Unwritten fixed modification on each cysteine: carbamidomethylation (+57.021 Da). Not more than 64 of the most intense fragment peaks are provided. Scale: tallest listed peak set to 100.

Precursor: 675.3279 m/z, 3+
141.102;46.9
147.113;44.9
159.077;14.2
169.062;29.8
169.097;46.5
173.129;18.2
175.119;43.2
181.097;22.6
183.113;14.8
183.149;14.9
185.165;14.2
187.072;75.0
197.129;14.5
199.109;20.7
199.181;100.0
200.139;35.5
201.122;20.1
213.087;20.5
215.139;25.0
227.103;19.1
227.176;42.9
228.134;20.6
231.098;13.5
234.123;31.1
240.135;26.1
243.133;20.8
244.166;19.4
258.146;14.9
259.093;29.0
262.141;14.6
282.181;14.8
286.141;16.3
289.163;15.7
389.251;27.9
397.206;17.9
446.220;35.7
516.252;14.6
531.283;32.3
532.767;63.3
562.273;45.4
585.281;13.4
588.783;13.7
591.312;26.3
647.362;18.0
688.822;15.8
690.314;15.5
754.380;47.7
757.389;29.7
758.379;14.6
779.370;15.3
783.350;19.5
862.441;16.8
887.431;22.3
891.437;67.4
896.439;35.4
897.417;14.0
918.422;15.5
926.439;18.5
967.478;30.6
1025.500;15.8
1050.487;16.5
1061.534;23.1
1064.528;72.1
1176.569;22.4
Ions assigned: 175.119 y1, 389.251 y3, 591.312 y5, 754.380 y6, 891.437 y7, 446.220 y7²⁺, 1061.534 y9, 1176.569 y10, 588.783 y10²⁺, 688.822 y12²⁺, 227.176 b2, 199.181 a2, 286.141 internal DGI
Peptide candidates:
1) LLEEYAEDGIHYSDTIR, firm
Modifications: none; Elemental formula: C89H134N22O32; Calculated mass: 2022.9535 Da; Mass error: +4.2 ppm; Matched intensity: 27%; Protein's organism: Caenorhabditis elegans; Measured neutral mass: 2022.962 Da; Order not shown by the fragments: E3-Y5, A6-E7, G9-I10, S13-D14, T15-I16

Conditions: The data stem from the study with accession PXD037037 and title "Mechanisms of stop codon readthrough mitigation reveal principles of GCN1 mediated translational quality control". The study covers Caenorhabditis elegans and Homo sapiens. Worm lysates were used for GFP-Trap or UV-crosslinked biotinylated-probe mRNA pull-down. Bound proteins were digested on-bead with the iST kit (trypsin) and measured label-free on a Q Exactive HF. Digest: trypsin. Spectra were acquired by HCD fragmentation; the instrument was Q Exactive HF.